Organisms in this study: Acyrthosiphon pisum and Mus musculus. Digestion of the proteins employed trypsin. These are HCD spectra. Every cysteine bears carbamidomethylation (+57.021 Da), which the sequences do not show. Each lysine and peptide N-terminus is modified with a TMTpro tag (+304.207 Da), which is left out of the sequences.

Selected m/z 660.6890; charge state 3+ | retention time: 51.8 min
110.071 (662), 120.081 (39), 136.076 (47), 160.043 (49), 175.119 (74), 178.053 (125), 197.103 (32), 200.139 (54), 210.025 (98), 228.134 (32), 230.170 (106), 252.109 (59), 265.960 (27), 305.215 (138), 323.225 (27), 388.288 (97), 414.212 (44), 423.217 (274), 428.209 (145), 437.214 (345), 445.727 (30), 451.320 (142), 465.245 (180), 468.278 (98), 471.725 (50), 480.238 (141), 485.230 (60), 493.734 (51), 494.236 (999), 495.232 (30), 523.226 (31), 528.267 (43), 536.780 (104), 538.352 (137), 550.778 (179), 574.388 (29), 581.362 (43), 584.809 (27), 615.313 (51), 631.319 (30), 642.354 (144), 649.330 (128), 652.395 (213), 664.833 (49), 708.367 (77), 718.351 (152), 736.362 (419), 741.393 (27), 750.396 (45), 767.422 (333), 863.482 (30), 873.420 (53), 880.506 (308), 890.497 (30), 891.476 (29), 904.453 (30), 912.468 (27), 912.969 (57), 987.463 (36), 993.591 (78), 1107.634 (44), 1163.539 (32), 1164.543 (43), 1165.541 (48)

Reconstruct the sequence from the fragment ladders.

For the precursor at m/z 660.6890 in charge state 3+, the neutral mass is 1979.045 Da.

Start at 19.018 (water plus a proton) and follow the y series from the C-terminus:
y1 451.320: +432.302 = K(+304.21)
y2 538.352: +87.032 = S
y3 652.395: +114.043 = N
y4 767.422: +115.027 = D
y5 880.506: +113.084 = L/I
y6 993.591: +113.085 = L/I
y7 1107.634: +114.043 = N
What remains between the final y ion and the whole peptide (MH+)? 872.42 = an unread stretch

The b series is read from the N-terminus and starts from a proton (1.007):
b1 465.245: +464.238 = C(+57.02) with the terminal +304.21
b3 649.330: +184.085 = a gap that may be P + S (this step gives no order)
b4 736.362: +87.032 = S
b5 873.420: +137.058 = H
b6 987.463: +114.043 = N

The steps fix C<184.085>SHNLLDNSK, where a mass stands for residues that they leave open. I and L are not distinguished.

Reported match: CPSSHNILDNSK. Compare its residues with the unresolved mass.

184.085: PS, 184.085 by calculation
The whole peptide comes to 1979.039 Da, against 1979.045 measured.

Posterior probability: 99%
Fragment ions: 494.236 b6++, 110.071 immonium H, 736.362 b4+, 437.214 b5++, 767.422 y4+, 880.506 y5+, 652.395 y3+, 465.245 b1+, 550.778 b7++, 718.351 b4-H2O+, 428.209 b5-H2O++, 451.320 y1+, 305.215 whole tag, 538.352 y2+, 649.330 b3+, 993.591 y6+, 708.367 a4+, 485.230 b6-H2O++, 252.109 internal-HN, 200.139 internal-NI-CO, 873.420 b5+, 664.833 b9++, 750.396 y4-NH3+, 1107.634 y7+, 987.463 b6+, 228.134 internal-NI, 523.226 internal-PSSHN, 863.482 y5-NH3+, 631.319 b3-H2O+